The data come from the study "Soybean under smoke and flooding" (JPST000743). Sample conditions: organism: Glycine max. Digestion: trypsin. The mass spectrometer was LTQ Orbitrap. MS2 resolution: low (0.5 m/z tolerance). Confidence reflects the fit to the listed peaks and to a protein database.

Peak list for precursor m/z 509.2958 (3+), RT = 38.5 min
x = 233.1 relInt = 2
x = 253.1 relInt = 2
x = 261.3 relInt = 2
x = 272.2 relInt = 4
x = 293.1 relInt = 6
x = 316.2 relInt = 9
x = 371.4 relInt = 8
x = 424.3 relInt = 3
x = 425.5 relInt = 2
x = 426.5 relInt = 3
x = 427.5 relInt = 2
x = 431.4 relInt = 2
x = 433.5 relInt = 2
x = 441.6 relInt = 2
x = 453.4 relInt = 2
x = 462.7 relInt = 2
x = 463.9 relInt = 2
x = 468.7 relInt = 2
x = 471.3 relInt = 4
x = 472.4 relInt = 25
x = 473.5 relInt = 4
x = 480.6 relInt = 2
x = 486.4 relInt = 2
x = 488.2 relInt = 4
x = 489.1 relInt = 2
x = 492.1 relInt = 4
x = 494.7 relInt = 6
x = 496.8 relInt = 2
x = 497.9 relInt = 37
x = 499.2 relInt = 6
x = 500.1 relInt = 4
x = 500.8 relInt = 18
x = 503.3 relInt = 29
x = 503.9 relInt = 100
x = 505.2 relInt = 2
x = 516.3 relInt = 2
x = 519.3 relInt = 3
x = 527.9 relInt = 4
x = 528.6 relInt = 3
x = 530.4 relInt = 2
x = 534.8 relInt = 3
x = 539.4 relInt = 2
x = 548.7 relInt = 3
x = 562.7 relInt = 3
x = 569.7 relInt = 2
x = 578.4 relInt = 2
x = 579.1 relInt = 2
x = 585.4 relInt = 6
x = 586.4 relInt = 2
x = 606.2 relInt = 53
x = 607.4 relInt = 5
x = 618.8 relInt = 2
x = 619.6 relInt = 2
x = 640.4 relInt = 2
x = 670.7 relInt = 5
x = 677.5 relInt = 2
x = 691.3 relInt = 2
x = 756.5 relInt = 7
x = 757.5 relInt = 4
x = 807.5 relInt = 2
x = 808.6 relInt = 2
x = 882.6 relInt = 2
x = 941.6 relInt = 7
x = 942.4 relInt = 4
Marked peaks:
  272.2 y2 +PR
  472.4 y4 +TV
  585.4 y5 +I
  562.7 y10++
  606.2 y11++ +S
  670.7 y12++ +E
  316.2 b2 +WE
  941.6 b8
  471.3 b8++
  527.9 b9++ +I
  371.4 y3 or b6++
  503.3 precursor-H2O+++
  473.5 y4 13C
  586.4 y5 13C
  942.4 b8 13C
Leading candidate: WESIKPTVITVPR 0.99
Modifications: none
Molecular formula: C71H116N18O19
Precursor mass error: -0.6 ppm
Share of listed intensity explained: 38%
Backbone bonds with an ion: 6 of 12